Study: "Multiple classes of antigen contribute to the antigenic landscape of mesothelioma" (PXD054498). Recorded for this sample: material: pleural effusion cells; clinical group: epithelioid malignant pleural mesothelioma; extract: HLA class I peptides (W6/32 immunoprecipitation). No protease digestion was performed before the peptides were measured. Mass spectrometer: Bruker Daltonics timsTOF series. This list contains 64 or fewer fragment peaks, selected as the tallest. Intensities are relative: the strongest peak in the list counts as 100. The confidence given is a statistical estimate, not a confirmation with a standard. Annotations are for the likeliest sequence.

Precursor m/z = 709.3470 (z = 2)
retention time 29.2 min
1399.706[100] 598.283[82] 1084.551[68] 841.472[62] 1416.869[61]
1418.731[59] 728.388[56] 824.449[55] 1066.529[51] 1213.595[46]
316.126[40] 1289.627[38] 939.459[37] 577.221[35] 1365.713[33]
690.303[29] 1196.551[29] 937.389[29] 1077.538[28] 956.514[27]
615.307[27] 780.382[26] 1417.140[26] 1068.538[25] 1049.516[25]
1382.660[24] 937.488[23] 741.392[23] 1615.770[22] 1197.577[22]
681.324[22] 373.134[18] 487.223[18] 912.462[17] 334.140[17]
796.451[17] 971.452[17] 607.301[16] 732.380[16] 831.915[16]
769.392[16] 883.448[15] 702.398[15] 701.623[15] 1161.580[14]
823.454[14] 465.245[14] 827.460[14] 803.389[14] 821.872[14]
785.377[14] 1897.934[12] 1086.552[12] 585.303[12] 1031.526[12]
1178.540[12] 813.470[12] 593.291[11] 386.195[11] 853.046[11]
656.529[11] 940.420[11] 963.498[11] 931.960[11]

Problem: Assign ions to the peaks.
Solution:
598.283 → b(5)-NH3
1084.551 → b(9)
841.472 → b(7)
728.388 → b(6)
824.449 → b(7)-NH3
1213.595 → b(10)
316.126 → y(2)-H2O
1289.627 → y(10)
577.221 → y(4)
690.303 → y(5)
615.307 → b(5)
373.134 → int(NEE)
334.140 → y(2)
607.301 → b(10)^2
823.454 → b(7)-H2O
803.389 → y(6)
785.377 → y(6)-H2O
813.470 → a(7)

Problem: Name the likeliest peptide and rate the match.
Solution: QEKTQILNEEW [near certain]

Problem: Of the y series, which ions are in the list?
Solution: y2, y4, y5, y6 and y10.